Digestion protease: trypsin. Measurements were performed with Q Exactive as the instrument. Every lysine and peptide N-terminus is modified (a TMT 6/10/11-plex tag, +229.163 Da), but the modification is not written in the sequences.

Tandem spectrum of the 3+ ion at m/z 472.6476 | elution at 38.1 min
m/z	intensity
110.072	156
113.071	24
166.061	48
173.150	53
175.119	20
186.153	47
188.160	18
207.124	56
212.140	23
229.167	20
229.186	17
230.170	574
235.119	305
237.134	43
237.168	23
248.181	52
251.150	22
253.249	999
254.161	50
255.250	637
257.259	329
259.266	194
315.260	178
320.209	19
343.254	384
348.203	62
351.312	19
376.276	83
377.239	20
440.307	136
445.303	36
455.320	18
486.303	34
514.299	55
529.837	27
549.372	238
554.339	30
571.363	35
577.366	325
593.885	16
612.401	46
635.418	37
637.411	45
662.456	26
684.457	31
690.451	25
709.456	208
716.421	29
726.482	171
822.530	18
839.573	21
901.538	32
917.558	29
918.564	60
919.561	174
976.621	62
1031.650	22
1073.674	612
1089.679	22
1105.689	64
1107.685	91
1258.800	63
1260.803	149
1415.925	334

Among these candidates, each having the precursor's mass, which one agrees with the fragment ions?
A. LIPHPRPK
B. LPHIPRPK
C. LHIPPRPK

It's B: LPHIPRPK. b and y ions matched in the spectrum: 6 for A, 10 for B and 6 for C.

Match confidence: 0.99
Ions assigned: immonium H = 110.072 | cleaved tag = 230.170 | y2++ = 237.168 | a1 = 315.260 | b1 = 343.254 | int. PHI = 348.203 | y1 = 376.276 | b2 = 440.307 | y2-H2O = 455.320 | a3 = 549.372 | b3 = 577.366 | y3-NH3 = 612.401 | a4 = 662.456 | b4 = 690.451 | y4-NH3 = 709.456 | y4 = 726.482 | y5 = 839.573 | y6 = 976.621 | y7 = 1073.674 | parent = 1415.925